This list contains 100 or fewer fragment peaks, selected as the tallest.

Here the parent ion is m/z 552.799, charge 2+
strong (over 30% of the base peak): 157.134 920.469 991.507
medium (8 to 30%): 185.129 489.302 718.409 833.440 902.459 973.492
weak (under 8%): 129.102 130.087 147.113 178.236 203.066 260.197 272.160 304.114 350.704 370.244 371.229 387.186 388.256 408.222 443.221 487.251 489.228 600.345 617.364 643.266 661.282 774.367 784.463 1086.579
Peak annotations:
147.113 → y1 +K
260.197 → y2 +L
388.256 → y3 +Q
489.302 → y4 +T
617.364 → y5 +Q
718.409 → y6 +T
833.440 → y7 +D
920.469 → y8 +S
991.507 → y9 +A
185.129 → b2 +LA
272.160 → b3 +S
387.186 → b4 +D
129.102 → y1-H2O
130.087 → y1-NH3
370.244 → y3-H2O
371.229 → y3-NH3
350.704 → y6-H2O++
408.222 → y7-H2O++
902.459 → y8-H2O
973.492 → y9-H2O
487.251 → y9-H2O++
157.134 → a2
203.066 → int(SD)
304.114 → int(SDT)
Sequences that fit:
1. LASDTQTQLK	0.99
Chemical formula: C46H81N13O18
Share of listed intensity explained: 95%
Bonds covered: 9 of 9
Order not fixed by the main ion series: none

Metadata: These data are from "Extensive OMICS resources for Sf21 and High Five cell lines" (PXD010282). Species in the dataset: Spodoptera frugiperda and Trichoplusia ni. Sample conditions: strain: High Five; material: cells; extract: tryptic peptides, high pH reversed-phase prefractionated; method: MaxQuant Andromeda peak list, HCD FTMS. Digest: trypsin. The software merged each recognised isotope cluster into one peak at charge 1.